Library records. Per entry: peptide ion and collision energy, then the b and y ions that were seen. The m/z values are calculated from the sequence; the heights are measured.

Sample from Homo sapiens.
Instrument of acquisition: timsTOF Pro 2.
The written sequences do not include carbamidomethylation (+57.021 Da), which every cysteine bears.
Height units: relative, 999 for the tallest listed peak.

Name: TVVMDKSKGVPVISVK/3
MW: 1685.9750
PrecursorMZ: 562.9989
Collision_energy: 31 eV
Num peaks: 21
201.123 534 b2
246.181 57 y2
300.192 69 b3
321.713 126 y6++
333.213 408 y3
446.297 396 y4
545.366 172 y5
571.369 362 y11++
621.350 293 b12++
628.882 281 y12++
642.419 999 y6
694.403 327 y13++
741.487 224 y7
743.937 373 y14++
798.508 350 y8
926.603 144 y9
946.503 299 b9
1013.635 287 y10
1141.730 161 y11
1142.624 155 b11
1241.692 63 b12

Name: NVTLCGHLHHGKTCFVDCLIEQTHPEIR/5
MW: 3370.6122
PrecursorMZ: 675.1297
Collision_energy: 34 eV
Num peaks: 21
288.203 85 y2
417.246 392 y3
448.226 307 b8++
505.257 207 y8++
514.298 999 y4
561.799 522 y9++
588.281 85 b5
651.357 384 y5
698.356 261 y11++
752.405 169 y6
755.870 277 y12++
782.361 361 b7
878.938 277 y14++
880.464 77 y7
931.451 346 b16++
1009.477 277 y16++
1009.506 169 y8
1122.590 430 y9
1169.563 377 b10
1170.565 192 y19++
1235.674 569 y10

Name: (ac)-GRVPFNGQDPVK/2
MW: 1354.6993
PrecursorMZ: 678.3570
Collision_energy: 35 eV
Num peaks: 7
355.209 250 b3
458.261 192 y4
643.341 230 y6
904.452 480 y8
1001.505 999 y9
1100.573 730 y10
1110.533 692 b10

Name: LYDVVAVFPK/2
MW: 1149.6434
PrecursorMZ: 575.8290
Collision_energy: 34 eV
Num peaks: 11
244.166 155 y2
277.155 67 b2
391.234 243 y3
392.182 439 b3
490.302 351 y4
561.340 412 y5
660.408 317 y6
661.356 304 b6
759.476 439 y7
874.503 999 y8
1037.567 203 y9

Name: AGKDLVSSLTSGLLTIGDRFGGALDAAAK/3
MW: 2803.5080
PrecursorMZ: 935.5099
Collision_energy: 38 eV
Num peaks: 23
257.161 540 b3
289.187 621 y3
360.224 742 y4
372.188 324 b4
475.251 716 y5
485.272 540 b5
584.340 891 b6
624.820 742 y13++
671.372 283 b7
716.394 526 y8
758.404 459 b8
871.488 378 b9
873.481 621 y18++
916.997 297 y19++
967.521 851 y20++
1024.063 742 y21++
1045.068 891 b21++
1067.579 999 y22++
1111.095 661 y23++
1160.629 149 y24++
1274.684 162 y26++
1294.190 554 b27++
1329.708 378 b28++

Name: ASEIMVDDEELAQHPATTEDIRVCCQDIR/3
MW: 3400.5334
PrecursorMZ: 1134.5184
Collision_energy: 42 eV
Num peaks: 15
288.119 308 b3
288.203 333 y2
401.203 123 b4
532.244 679 b5
553.763 259 y8++
610.305 999 y9++
631.312 604 b6
746.339 160 b7
985.962 506 y16++
1085.510 641 y18++
1142.052 518 y19++
1232.535 148 b11
1386.122 407 y23++
1435.656 308 y24++
1436.133 123 b25++

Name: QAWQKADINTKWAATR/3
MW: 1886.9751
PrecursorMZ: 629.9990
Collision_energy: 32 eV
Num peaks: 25
276.167 171 y2
347.204 155 y3
386.182 318 b3
414.704 235 b7++
418.241 382 y4
474.257 386 y8++
528.267 199 b9++
530.799 92 y9++
588.312 267 y10++
604.320 999 y5
623.831 96 y11++
687.878 96 y12++
732.415 171 y6
751.907 44 y13++
771.397 40 b13++
828.400 40 b7
833.463 251 y7
844.947 310 y14++
880.466 115 y15++
941.484 107 b8
947.506 119 y8
1055.527 203 b9
1060.590 167 y9
1246.654 219 y11
1284.670 84 b11

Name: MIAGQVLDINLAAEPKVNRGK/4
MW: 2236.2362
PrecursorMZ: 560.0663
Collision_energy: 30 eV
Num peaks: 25
245.132 245 b2
360.235 85 y3
373.190 178 b4
399.751 999 y7++
474.278 356 y4
499.791 296 y9++
501.249 93 b5
535.309 406 y10++
573.347 93 y5
591.851 508 y11++
600.317 271 b6
648.873 245 y12++
701.442 423 y6
705.415 432 y13++
713.401 195 b7
762.928 347 y14++
798.494 474 y7
828.428 347 b8
869.005 635 y16++
882.490 102 b17++
927.537 483 y8
941.512 271 b9
961.545 576 y18++
998.574 203 y9
1069.611 313 y10

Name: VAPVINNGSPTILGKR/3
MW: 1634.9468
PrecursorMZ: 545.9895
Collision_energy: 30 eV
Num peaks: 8
360.235 863 y3
392.756 999 y7++
586.404 626 y5
687.451 626 y6
733.428 728 y14++
784.504 559 y7
928.557 390 y9
1156.643 390 y11

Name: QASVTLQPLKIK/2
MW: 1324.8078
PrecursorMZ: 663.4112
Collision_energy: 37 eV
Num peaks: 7
388.292 999 y3
598.429 256 y5
839.571 558 y7
940.619 558 y8
1039.687 627 y9
1126.719 627 y10
1197.757 534 y11

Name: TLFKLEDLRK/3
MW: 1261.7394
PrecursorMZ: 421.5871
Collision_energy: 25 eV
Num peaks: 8
416.298 999 y3
451.277 433 y7++
524.811 638 y8++
531.325 120 y4
581.353 132 y9++
660.367 385 y5
773.452 698 y6
1048.615 180 y8

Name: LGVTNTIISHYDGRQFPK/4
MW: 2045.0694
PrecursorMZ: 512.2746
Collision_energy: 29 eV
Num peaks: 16
366.711 245 y6++
371.229 642 b4
391.234 102 y3
505.756 398 y8++
574.286 999 y9++
586.320 112 b6
617.802 275 y10++
674.344 714 y11++
686.349 459 b13++
730.886 367 y12++
732.415 235 y6
781.410 826 y13++
847.442 102 y7
1010.505 102 y8
1147.564 275 y9
1234.596 235 y10

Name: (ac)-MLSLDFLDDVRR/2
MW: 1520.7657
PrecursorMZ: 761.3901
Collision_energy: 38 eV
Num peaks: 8
331.220 143 y2
374.174 599 b3
430.288 999 y3
545.315 742 y4
602.285 457 b5
773.426 171 y6
1191.560 571 b10
1347.661 342 b11

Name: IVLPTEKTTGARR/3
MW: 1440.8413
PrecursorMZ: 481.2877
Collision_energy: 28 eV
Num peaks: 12
395.238 591 y7++
402.257 163 y3
459.759 639 y8++
510.283 347 y9++
558.810 999 y10++
560.326 279 y5
615.352 795 y11++
661.374 68 y6
664.886 190 y12++
789.469 75 y7
1019.559 313 y9
1116.612 333 y10